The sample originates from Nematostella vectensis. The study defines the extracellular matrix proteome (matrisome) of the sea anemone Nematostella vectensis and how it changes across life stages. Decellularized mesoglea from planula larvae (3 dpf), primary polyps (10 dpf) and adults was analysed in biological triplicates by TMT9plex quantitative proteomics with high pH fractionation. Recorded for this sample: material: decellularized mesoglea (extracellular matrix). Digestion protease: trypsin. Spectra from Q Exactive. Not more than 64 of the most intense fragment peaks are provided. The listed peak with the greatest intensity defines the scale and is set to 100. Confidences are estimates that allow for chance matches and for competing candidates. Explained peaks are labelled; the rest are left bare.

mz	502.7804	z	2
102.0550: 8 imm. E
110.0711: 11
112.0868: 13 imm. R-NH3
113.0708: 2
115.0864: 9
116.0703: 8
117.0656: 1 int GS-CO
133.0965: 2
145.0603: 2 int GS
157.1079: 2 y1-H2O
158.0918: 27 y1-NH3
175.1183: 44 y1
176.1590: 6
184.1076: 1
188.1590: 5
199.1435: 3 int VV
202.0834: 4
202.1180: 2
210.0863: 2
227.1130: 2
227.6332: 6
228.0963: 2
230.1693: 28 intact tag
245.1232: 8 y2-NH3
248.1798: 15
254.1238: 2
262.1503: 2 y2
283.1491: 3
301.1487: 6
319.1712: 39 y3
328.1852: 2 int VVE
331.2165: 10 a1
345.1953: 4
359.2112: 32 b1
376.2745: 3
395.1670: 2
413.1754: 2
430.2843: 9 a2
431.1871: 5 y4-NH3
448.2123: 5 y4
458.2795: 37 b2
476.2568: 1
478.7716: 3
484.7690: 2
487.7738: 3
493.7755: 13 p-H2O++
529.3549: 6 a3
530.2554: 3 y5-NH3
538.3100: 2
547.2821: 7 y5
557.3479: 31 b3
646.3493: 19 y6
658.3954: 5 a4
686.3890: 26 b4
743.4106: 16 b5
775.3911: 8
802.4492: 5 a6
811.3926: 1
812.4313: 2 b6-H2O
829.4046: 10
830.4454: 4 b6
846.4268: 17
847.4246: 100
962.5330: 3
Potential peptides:
#1 (+229.16)-EVVEGSR - very strong
Modified residues: a TMT 6/10/11-plex tag on the N-terminus
Bonds covered: 6 of 6
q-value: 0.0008
Protein match: Ig-like domain-containing protein (NEMVEDRAFT_v1g81070, A7RGM2)
Location: 274-280
Observed mass: 1003.546 Da